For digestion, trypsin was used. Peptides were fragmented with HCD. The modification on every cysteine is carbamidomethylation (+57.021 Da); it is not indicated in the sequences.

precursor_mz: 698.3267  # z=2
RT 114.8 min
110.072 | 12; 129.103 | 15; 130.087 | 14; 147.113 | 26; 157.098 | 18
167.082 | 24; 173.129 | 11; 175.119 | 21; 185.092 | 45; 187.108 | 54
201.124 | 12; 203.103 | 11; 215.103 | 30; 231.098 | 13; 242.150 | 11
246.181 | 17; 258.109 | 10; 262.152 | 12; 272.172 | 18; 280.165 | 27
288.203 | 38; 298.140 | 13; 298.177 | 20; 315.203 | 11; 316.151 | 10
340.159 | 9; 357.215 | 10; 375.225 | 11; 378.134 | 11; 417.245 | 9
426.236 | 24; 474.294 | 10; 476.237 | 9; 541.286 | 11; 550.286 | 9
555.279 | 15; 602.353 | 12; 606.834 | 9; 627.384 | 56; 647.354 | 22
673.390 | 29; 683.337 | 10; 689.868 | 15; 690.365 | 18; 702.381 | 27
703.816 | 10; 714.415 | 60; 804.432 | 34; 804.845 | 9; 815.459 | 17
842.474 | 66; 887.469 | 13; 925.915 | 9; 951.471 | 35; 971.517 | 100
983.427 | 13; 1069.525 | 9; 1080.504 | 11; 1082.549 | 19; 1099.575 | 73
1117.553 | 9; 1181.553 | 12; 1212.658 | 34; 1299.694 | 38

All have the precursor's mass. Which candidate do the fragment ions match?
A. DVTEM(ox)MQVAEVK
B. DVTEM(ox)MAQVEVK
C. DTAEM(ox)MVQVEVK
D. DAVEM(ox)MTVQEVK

Answer: B, DVTEM(ox)MAQVEVK. Matched ions (b and y): 11 for A, 13 for B, 5 for C and 4 for D.

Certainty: probable, 95%
Peak labels: {"129.103": "y1-H2O", "130.087": "y1-NH3", "147.113": "y1", "187.108": "a2", "215.103": "b2", "246.181": "y2", "298.140": "b3-H2O", "316.151": "b3", "357.215": "y3-H2O", "375.225": "y3", "378.134": "int TEM(ox)", "474.294": "y4", "476.237": "y8++", "602.353": "y5", "673.390": "y6", "804.432": "y7", "887.469": "y8-CH4SO", "951.471": "y8", "1080.504": "y9", "1117.553": "y10-CH4SO", "1181.553": "y10"}